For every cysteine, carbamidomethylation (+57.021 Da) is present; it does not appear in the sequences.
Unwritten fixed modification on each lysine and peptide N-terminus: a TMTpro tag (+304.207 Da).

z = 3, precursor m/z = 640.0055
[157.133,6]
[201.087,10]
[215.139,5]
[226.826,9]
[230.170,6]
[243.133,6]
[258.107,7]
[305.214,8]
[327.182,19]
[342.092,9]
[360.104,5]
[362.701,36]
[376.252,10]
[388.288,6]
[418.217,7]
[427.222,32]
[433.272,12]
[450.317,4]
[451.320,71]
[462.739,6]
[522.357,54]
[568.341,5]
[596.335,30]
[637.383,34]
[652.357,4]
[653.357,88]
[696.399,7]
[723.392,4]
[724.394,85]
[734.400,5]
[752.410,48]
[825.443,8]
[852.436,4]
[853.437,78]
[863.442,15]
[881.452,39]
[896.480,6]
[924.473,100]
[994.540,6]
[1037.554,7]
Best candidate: AGYGAEAIEDDAK
Estimated probability: 0.99
Not ruled out: n/a
Calculated mass: 1916.9977 Da
Explained intensity: 84%
Bond coverage: 12 of 12
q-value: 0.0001
Observed mass: 1916.995 Da
Stretches of unproven order: none
Assignments: {"451.320": "y1", "522.357": "y2", "637.383": "y3", "752.410": "y4", "881.452": "y5", "994.540": "y6", "376.252": "b1", "433.272": "b2", "596.335": "b3", "653.357": "b4", "724.394": "b5", "853.437": "b6", "924.473": "b7", "1037.554": "b8", "734.400": "y4-H2O", "863.442": "y5-H2O", "568.341": "a3", "696.399": "a5", "825.443": "a6", "896.480": "a7", "201.087": "int(AE)", "215.139": "int(IE-CO)", "243.133": "int(IE)", "258.107": "int(GAE)", "342.092": "int(EDD-H2O)", "360.104": "int(EDD)", "305.214": "tag ion"}

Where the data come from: Peptides were produced with trypsin as the protease. Data were collected on Orbitrap Fusion Lumos.